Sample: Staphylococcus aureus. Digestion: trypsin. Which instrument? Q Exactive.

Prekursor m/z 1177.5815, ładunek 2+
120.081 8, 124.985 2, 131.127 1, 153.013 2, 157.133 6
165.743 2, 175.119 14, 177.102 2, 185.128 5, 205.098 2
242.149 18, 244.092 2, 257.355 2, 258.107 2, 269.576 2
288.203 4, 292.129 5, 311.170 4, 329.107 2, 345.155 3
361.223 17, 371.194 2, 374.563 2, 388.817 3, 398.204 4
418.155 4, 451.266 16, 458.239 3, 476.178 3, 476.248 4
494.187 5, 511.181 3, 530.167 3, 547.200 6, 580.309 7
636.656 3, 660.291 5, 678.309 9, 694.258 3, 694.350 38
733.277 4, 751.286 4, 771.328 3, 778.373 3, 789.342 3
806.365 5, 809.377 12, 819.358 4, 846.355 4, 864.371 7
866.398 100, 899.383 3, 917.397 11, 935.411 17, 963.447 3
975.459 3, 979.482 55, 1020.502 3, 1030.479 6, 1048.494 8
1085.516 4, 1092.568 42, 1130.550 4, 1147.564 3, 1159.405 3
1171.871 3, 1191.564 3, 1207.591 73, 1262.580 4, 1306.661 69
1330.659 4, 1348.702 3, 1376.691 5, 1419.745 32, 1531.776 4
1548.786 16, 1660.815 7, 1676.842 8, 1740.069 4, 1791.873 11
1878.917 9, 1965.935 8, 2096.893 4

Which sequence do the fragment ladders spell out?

In neutral form, the 2+ precursor at m/z 1177.5815 has a mass of 2353.148 Da.

We read the y series from the C-terminus, starting from water plus a proton (19.018):
y1 175.119: +156.101 = R
y2 288.203: +113.084 = L/I
y3 451.266: +163.063 = Y
y4 580.309: +129.043 = E
y5 694.350: +114.041 = N
y6 809.377: +115.027 = D
y7 866.398: +57.021 = G
y8 979.482: +113.084 = L/I
y9 1092.568: +113.086 = L/I
y10 1207.591: +115.023 = D
y11 1306.661: +99.070 = V
y12 1419.745: +113.084 = L/I
y13 1548.786: +129.041 = E
y14 1676.842: +128.056 = Q
y15 1791.873: +115.031 = D
y16 1878.917: +87.044 = S
y17 1965.935: +87.018 = S
The gap from the last y ion to the whole peptide (MH+) is 388.22, which corresponds to unidentified residues

b ions: N-terminus first, starting mass one proton (1.007):
b2 185.128: +184.121 = a gap consistent with A + L/I
b3 242.149: +57.021 = G
b5 476.248: +234.099 = a gap consistent with A + Y, or F + S, or H + P
b7 678.309: +202.061 = a gap consistent with A + M, or C + V, or D + S
b8 806.365: +128.056 = Q
b9 935.411: +129.046 = E
b10 1048.494: +113.083 = L/I
b11 1147.564: +99.070 = V
b12 1262.580: +115.016 = D
b? 1660.815: +398.235 = unidentified residues

Between the cleavages of b 242.149 and y 1965.935, by the precursor mass: 147.08 = F

What the steps support is (184.121 Da)GFSSDQELVDLLGDNEYLR; they leave the rest open. L stands for leucine or isoleucine, which have the same mass.

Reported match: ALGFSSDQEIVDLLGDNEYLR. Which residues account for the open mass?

Gap 184.121 -> AL (184.121)
Its calculated mass is 2353.144 Da, and the precursor gives 2353.148.

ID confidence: 99%
Identified fragments: y1 (175.119) | y2 (288.203) | y3 (451.266) | y4 (580.309) | y5 (694.350) | y6 (809.377) | y7 (866.398) | y8 (979.482) | y9 (1092.568) | y10 (1207.591) | y11 (1306.661) | y12 (1419.745) | y13 (1548.786) | y14 (1676.842) | y15 (1791.873) | y16 (1878.917) | y17 (1965.935) | y19(2+) (1085.516) | b2 (185.128) | b3 (242.149) | b5 (476.248) | b7 (678.309) | b8 (806.365) | b9 (935.411) | b10 (1048.494) | b11 (1147.564) | b12 (1262.580) | b16 (1660.815) | b5-H2O (458.239) | b8-NH3 (789.342) | b9-H2O (917.397) | b10-H2O (1030.479) | a2 (157.133) | a8 (778.373) | a10 (1020.502) | internal-GF-CO (177.102) | internal-GF (205.098) | internal-DQ (244.092) | internal-QE (258.107) | internal-GFS (292.129) | internal-QEI (371.194) | internal-SSDQ (418.155) | Imm-F (120.081)